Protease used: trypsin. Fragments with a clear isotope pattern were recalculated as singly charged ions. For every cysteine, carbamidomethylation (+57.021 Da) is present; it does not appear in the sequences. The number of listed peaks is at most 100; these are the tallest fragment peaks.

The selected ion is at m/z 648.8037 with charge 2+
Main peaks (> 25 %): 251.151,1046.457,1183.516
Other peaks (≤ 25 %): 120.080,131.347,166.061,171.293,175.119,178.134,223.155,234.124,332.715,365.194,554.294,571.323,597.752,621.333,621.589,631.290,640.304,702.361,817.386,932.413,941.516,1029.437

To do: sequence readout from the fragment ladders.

Neutral mass 1295.593 Da (precursor m/z 648.8037, 2+).

y ions, from the C-terminus, starting at water plus a proton (19.018):
y1 175.119: +156.101 = R
y(n) 571.323: +396.204 = residues left unassigned
y(n) 702.361: +131.038 = M
y(n) 817.386: +115.025 = D
y(n) 932.413: +115.027 = D
y(n) 1046.457: +114.044 = N
y(n) 1183.516: +137.059 = H
Taking the last y ion from MH+ leaves 113.08 = L/I

b series, read from the N-terminus, starting from a proton (1.007):
b2 251.151: +250.144 = perhaps H + L/I (order unknown)
b3 365.194: +114.043 = N

Partial sequence: LHNDDM[396.204 Da]R. Leu and Ile weigh the same, so both are written L.

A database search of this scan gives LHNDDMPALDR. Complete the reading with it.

The gap of 396.204 is PALD, calculated 396.201.
Total: 1295.593 Da calculated, 1295.593 Da from the precursor.

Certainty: 99%
Annotation: y(1) +R at 175.119 | y(5) at 571.323 | y(6) +M at 702.361 | y(7) +D at 817.386 | y(8) +D at 932.413 | y(9) +N at 1046.457 | y(10) +H at 1183.516 | b(2) +LH at 251.151 | b(3) +N at 365.194 | y(5)-NH3 at 554.294 | y(9)-NH3 at 1029.437 | a(2) at 223.155